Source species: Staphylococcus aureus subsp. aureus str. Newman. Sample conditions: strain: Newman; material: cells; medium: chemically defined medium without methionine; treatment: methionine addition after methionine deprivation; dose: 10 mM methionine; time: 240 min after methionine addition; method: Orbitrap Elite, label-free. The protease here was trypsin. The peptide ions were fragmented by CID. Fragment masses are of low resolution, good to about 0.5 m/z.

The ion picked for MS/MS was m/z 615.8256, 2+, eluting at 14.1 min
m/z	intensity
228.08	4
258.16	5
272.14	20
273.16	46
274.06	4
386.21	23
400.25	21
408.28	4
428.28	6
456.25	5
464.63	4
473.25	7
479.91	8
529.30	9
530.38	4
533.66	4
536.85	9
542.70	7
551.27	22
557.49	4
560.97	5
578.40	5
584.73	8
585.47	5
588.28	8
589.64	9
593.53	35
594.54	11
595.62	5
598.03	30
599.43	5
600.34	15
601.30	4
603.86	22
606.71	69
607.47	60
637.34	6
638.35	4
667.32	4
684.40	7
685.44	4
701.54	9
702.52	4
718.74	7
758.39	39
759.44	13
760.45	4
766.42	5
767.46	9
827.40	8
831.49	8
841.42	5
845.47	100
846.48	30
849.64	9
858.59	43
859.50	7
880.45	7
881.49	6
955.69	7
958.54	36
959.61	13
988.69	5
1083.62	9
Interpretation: (+57.02)-TNLSGTAEKPR
Reliability: moderate, 70%
Next best: none close
Observed mass: 1229.637 Da
Matched peaks:
272.14	y2
273.16	b2
386.21	b3
400.25	y3
456.25	b4-NH3
473.25	b4
479.91	y9++
529.30	y4
536.85	y10++
600.34	y5
601.30	y5 isotope
606.71	prec-H2O++
701.54	y6
702.52	y6 isotope
758.39	y7
759.44	y7 isotope
827.40	y8-H2O
831.49	b8
845.47	y8
846.48	y8 isotope
958.54	y9
959.61	y9 isotope